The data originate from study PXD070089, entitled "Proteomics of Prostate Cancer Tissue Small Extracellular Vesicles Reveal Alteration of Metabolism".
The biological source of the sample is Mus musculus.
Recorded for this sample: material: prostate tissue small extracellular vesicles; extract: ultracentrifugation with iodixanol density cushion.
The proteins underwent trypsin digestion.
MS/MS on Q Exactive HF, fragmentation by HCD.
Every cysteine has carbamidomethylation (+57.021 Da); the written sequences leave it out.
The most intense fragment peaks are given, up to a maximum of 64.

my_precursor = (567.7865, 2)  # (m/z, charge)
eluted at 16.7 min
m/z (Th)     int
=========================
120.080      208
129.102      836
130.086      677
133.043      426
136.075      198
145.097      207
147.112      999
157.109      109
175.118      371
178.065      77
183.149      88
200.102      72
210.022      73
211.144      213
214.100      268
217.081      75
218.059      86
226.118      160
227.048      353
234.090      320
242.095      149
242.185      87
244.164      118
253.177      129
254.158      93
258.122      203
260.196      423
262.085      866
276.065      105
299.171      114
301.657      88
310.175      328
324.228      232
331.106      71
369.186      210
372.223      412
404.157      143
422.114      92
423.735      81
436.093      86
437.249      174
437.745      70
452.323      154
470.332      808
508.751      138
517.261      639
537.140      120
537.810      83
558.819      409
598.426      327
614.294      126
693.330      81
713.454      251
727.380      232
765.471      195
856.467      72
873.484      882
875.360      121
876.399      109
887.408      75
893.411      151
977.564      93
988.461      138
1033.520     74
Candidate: TCCDKPLLK
Confidence: high
Molecular formula: C47H83N13O15S2
Error: +1.0 ppm
Matched intensity: 61%
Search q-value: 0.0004
Protein: Albumin (Alb, P07724)
Position in protein: 301-309
Protein's organism: Mus musculus
Specificity: one end was not made by the enzyme
Identified fragments: 129.102 y(1)-H2O, 130.086 y(1)-NH3, 133.043 Imm-C(cam), 147.112 y(1), 183.149 internal PL-CO, 211.144 internal PL, 234.090 a(2), 242.185 y(2)-H2O, 260.196 y(2), 262.085 b(2), 276.065 internal CD, 324.228 internal PLL, 404.157 internal CDK, 422.114 b(3), 436.093 internal CCD, 437.249 y(7)(2+), 452.323 y(4)-H2O, 470.332 y(4), 508.751 y(8)-NH3(2+), 517.261 y(8)(2+), 537.140 b(4), 598.426 y(5), 713.454 y(6), 873.484 y(7), 988.461 b(8), 1033.520 y(8)